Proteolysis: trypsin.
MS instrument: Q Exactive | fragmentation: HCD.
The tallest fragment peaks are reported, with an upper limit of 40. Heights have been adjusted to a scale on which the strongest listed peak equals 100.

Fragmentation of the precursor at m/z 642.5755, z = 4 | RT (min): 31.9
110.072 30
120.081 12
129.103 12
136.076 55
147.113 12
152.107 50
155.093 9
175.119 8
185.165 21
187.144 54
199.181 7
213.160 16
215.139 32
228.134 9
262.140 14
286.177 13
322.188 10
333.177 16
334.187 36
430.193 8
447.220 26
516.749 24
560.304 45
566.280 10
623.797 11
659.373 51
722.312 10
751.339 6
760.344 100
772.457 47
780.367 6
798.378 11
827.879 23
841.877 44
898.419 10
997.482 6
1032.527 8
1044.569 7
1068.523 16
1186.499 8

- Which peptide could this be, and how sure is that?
  HK(+68.03)AEYTPHVDTGDYIIVLNADK
P(correct): 99%

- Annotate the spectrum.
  {"b13 2+": 760.344, "imm. Y": 136.076, "y6": 659.373, "y7": 772.457, "y5": 560.304, "b14 2+": 841.877, "b2": 334.187, "imm. H": 110.072, "y4": 447.220, "b8 2+": 516.749, "IV-CO internal": 185.165, "y3": 333.177, "IV internal": 213.160, "y2": 262.140, "y1-H2O": 129.103, "y1": 147.113, "b10 2+": 623.797, "b6": 798.378, "b15 2+": 898.419, "b9 2+": 566.280, "LN internal": 228.134, "y4-NH3": 430.193, "b13-H2O 2+": 751.339, "b6-H2O": 780.367}

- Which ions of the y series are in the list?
  y1, y2, y3, y4, y5, y6 and y7.